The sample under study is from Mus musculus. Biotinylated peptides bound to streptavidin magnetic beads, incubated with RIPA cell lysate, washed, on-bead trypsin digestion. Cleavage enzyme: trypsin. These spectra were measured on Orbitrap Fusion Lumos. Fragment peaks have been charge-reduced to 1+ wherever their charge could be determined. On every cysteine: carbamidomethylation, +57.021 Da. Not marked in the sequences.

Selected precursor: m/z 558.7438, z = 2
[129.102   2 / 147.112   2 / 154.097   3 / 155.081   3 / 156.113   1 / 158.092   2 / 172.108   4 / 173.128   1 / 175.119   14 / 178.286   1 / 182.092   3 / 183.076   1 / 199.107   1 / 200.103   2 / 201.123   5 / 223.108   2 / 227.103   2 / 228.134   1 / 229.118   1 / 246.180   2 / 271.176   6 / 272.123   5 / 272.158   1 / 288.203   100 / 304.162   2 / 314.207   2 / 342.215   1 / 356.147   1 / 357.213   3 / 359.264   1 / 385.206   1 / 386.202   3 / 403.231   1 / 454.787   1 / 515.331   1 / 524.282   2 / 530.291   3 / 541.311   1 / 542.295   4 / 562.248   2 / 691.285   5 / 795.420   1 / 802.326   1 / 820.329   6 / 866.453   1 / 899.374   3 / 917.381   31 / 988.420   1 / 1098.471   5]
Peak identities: 175.12 y(1) +R, 304.16 y(2) +E, 562.25 y(4) +EE, 691.29 y(5) +E, 820.33 y(6) +E, 917.38 y(7) +P, 988.42 y(8) +A, 200.10 b(2) +QA, 158.09 y(1)-NH3, 802.33 y(6)-H2O, 899.37 y(7)-H2O, 182.09 b(2)-H2O, 183.08 b(2)-NH3, 172.11 a(2), 356.15 internal-PEE
Match: QAPEEEEER - 0.99
Molecular formula: C44H69N13O21
Calculated mass: 1115.4731 Da
Error: -0.0 ppm
Protein: pre-rRNA 2'-O-ribose RNA methyltransferase FTSJ3 (Ftsj3, Q9DBE9)
Position in protein: 353-361
Taxon: Mus musculus
Observed mass: 1115.473 Da
Order not shown by the fragments: none